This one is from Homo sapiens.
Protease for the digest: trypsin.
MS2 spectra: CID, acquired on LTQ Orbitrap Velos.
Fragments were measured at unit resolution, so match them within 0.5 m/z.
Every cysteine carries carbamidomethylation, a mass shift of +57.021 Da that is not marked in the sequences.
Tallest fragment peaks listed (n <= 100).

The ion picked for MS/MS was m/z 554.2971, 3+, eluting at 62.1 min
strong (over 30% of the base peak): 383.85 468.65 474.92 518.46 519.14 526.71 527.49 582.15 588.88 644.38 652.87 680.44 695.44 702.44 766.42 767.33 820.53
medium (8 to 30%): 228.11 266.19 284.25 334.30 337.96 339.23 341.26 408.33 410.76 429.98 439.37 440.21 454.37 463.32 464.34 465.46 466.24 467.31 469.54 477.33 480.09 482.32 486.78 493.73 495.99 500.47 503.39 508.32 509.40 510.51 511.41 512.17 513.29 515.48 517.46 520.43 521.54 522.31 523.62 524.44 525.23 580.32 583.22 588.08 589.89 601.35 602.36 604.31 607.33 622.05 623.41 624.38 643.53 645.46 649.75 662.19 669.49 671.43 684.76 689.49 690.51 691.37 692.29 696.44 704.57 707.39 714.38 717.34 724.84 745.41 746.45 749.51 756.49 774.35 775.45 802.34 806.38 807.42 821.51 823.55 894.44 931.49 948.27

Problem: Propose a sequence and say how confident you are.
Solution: QEVQDLQASLK(+8)EEK(+8) [0.99]

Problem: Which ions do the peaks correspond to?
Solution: 284.25 -> y2, 749.51 -> y6, 820.53 -> y7, 410.76 -> y7++, 474.92 -> y8++, 588.88 -> y10++, 652.87 -> y11++, 702.44 -> y12++, 468.65 -> y12+++, 500.47 -> b9++, 689.49 -> b12++, 821.51 -> y7 M+1

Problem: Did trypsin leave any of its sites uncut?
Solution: None.

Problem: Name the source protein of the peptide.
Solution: Early endosome antigen 1 (EEA1, Q15075), residues 90 to 103.

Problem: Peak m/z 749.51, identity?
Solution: The ion at m/z 749.51 is y6, corresponding to the last 6 residues (SLKEEK), charge 1+.

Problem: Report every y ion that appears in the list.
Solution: y2, y6, y7, y8, y10, y11 and y12.